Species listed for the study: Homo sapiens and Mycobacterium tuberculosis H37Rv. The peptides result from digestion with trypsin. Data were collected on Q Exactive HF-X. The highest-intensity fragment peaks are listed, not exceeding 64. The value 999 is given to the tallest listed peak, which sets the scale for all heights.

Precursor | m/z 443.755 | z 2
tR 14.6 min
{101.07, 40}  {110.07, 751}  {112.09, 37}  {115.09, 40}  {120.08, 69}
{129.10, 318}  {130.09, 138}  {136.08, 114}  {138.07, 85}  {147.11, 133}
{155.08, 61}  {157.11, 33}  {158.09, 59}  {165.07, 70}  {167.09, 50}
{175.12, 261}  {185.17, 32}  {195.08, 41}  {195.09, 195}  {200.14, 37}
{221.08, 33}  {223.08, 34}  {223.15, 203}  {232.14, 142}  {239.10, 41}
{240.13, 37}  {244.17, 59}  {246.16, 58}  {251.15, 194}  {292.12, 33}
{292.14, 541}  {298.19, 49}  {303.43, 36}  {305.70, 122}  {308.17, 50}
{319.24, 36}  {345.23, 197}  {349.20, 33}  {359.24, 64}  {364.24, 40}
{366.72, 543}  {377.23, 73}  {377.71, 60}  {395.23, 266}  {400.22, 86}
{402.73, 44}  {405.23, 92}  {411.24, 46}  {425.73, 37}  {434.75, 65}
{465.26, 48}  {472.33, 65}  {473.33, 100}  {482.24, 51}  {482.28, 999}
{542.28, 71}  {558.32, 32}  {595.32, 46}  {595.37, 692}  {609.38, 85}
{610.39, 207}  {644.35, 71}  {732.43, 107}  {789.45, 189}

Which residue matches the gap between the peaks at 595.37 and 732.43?
The gap amounts to 137.06; the matching residue is histidine (H) at residue mass 137.06.

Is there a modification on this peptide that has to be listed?
No, none to report.

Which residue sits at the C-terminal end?
The residue is arginine (R).

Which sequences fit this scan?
{"PGHIHIGR": "99%"}

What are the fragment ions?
{"175.12": "y1", "232.14": "y2", "345.23": "y3", "482.28": "y4", "595.37": "y5", "298.19": "y5++", "732.43": "y6", "366.72": "y6++", "789.45": "y7", "395.23": "y7++", "155.08": "b2", "292.14": "b3", "405.23": "b4", "542.28": "b5", "157.11": "y1-H2O", "158.09": "y1-NH3", "465.26": "y4-NH3", "377.23": "a4", "434.75": "prec-H2O++", "167.09": "internal-GH-CO", "195.09": "internal-GH", "223.15": "internal-HI-CO", "251.15": "internal-HI", "308.17": "internal-GHI", "364.24": "internal-IHI", "110.07": "imm H", "112.09": "imm R-NH3"}